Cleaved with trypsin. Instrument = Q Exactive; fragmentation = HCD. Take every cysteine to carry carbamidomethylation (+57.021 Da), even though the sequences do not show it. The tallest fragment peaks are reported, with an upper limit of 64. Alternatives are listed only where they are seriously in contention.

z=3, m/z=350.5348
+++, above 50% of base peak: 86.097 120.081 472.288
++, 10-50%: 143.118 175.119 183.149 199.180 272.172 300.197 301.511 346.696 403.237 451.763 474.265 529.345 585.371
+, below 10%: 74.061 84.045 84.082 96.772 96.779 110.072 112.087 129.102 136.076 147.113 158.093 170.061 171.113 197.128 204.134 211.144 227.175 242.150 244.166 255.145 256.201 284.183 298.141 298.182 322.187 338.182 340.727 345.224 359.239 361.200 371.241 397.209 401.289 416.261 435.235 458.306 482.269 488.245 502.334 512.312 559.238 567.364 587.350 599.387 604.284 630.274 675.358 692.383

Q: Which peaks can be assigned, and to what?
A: 175.119 is y1+ +R, 272.172 is y2+ +P, 692.383 is y5+ +YTR, 346.696 is y5++, 403.237 is y6++ +I, 451.763 is y7++ +P, 301.511 is y7+++, 158.093 is y1-NH3+, 255.145 is y2-NH3+, 675.358 is y5-NH3+, 338.182 is y5-NH3++, 183.149 is int PI-CO, 211.144 is int PI, 74.061 is imm T, 86.097 is imm L/I, 112.087 is imm R-NH3, 120.081 is imm F, 136.076 is imm Y

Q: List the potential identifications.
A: FPIYTRPR, very high, 99%